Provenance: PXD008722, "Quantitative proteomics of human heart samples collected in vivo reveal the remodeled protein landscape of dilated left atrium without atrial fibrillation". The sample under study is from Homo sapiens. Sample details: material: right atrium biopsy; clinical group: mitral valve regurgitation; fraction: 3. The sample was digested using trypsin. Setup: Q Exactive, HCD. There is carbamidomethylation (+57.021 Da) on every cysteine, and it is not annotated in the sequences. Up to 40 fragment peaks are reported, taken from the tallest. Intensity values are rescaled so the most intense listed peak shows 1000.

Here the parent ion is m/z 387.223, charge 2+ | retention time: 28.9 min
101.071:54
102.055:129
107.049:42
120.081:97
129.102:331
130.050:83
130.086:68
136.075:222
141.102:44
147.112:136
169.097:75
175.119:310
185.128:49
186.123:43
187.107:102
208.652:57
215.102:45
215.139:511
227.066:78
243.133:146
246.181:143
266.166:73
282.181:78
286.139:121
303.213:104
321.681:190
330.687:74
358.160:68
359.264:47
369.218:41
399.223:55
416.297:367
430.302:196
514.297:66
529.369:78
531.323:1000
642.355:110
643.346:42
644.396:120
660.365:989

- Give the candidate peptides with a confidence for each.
  1) [Acetyl]-SDVAIVK | 0.99

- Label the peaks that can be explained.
  a1 102.055 | y1-H2O 129.102 | b1 130.050 | y1-NH3 130.086 | y1 147.112 | b2-H2O 227.066 | y2 246.181 | y3 359.264 | y4 430.302 | y5 529.369 | y6 644.396

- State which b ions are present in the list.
  b1.